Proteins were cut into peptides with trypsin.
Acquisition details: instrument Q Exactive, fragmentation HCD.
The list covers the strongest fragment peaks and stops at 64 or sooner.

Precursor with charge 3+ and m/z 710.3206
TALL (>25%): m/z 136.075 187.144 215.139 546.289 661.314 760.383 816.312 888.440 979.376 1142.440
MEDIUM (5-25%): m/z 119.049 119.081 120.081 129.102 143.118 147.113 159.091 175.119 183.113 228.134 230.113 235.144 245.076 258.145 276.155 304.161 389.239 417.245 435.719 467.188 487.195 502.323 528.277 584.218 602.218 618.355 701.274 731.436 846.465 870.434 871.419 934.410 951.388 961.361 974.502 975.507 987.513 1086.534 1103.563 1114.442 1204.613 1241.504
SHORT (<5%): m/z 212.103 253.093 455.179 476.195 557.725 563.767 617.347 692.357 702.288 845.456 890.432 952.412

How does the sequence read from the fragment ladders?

The neutral mass calculated from the precursor m/z 710.3206 and charge 3+ is 2127.940 Da.

y-ion ladder, read starting at the C-terminus, from H2O plus a proton (19.018):
y1 175.119: +156.101 = R
y2 304.161: +129.042 = E
y3 417.245: +113.084 = L/I
y4 546.289: +129.044 = E
y5 661.314: +115.025 = D
y6 760.383: +99.069 = V
y7 888.440: +128.057 = Q
y8 987.513: +99.073 = V
Interval from the last y ion to the full peptide (MH+): 1141.43 = a stretch of undetermined residues

Reading from the N-terminal end, the b series starts at a proton (1.007):
b? 487.195: +486.188 = a stretch of undetermined residues
b? 602.218: +115.023 = D
b? 816.312: +214.094 = possibly D + V (order not shown)
b? 979.376: +163.064 = Y
b? 1142.440: +163.064 = Y
b? 1241.504: +99.064 = V

Partial sequence: [486.188]D[214.094]YYVQVDELER. L stands for leucine or isoleucine, which have the same mass.

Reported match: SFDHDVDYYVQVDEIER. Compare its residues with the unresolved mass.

SFDH weighs 486.186, for the gap of 486.188.
VD weighs 214.095, for the gap of 214.094.
Calculated mass 2127.939 Da; observed 2127.940 Da.

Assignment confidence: secure
Interpreted peaks: 136.075 = imm. Y | 661.314 = y5+ | 888.440 = y7+ | 979.376 = b8+ | 760.383 = y6+ | 1142.440 = b9+ | 816.312 = b7+ | 546.289 = y4+ | 871.419 = y7-NH3+ | 175.119 = y1+ | 987.513 = y8+ | 602.218 = b5+ | 417.245 = y3+ | 228.134 = internal-VQ | 870.434 = y7-H2O+ | 435.719 = y7-H2O++ | 951.388 = a8+ | 304.161 = y2+ | 245.076 = internal-DE | 1114.442 = a9+ | 1241.504 = b10+ | 487.195 = b4+ | 961.361 = b8-H2O+ | 467.188 = internal-DHDV | 120.081 = imm. F | 528.277 = y4-H2O+ | 253.093 = internal-DH